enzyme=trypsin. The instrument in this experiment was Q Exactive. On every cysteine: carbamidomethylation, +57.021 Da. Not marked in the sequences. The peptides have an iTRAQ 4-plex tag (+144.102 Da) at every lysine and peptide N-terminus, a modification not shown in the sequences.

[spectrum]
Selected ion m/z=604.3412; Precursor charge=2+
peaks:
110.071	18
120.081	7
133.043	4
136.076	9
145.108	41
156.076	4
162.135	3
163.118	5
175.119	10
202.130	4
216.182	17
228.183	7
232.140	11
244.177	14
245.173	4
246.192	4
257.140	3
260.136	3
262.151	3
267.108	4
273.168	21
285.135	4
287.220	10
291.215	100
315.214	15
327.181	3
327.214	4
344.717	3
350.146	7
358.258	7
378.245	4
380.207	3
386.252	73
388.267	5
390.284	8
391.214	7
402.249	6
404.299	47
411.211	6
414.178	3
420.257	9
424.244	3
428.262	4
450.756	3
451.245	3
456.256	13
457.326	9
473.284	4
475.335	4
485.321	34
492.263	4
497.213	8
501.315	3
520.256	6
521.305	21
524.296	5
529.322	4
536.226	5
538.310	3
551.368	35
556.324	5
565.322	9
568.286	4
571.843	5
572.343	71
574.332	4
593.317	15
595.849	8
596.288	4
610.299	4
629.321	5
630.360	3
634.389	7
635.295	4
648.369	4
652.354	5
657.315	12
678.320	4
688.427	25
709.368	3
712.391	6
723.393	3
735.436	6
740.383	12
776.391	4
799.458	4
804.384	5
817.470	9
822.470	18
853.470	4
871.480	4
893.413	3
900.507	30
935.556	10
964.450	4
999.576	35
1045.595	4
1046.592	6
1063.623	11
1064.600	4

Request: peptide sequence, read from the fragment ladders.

The precursor is at m/z 604.3412, its charge is 2+, and its neutral mass is 1206.668 Da.

y series, read from the C-terminus, starting from water plus a proton (19.018):
y1 291.215: +272.197 = K(+144.10)
y2 404.299: +113.084 = L/I
y3 551.368: +147.069 = F
y4 688.427: +137.059 = H
y5 817.470: +129.043 = E
Taking the last y ion from MH+ leaves 390.21 = a gap that fits M(+15.99) + V, after taking off the terminal +144.10 (order open)

Reading from the N-terminal end, the b series starts at a proton (1.007):
b1 244.177: +243.170 = V with the terminal +144.10
b2 391.214: +147.037 = M(+15.99)
b3 520.256: +129.042 = E
b4 657.315: +137.059 = H
b5 804.384: +147.069 = F
From the end of the b ladder to the whole peptide (MH+, less water): 385.28 = a gap that fits K(+144.10) + L/I (order open)

Match: VM(+15.99)EHFIK, calculated mass 1206.667 Da. The masses do not tell L from I, so that choice is not read from the ladders.

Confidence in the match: 0.99
Annotated peaks: y1 = 291.215; y2 = 404.299; y3 = 551.368; y4 = 688.427; y4++ = 344.717; y5 = 817.470; b1 = 244.177; b2 = 391.214; b3 = 520.256; b4 = 657.315; b5 = 804.384; y5-H2O = 799.458; y6-CH4SO = 900.507; b2-CH4SO = 327.214; b3-CH4SO = 456.256; b4-CH4SO = 593.317; b5-CH4SO = 740.383; b6-CH4SO = 853.470; a1 = 216.182; a3 = 492.263; a4 = 629.321; a5 = 776.391; p-CH4SO++ = 572.343; internal EHF = 414.178; immonium H = 110.071; immonium F = 120.081; whole tag = 145.108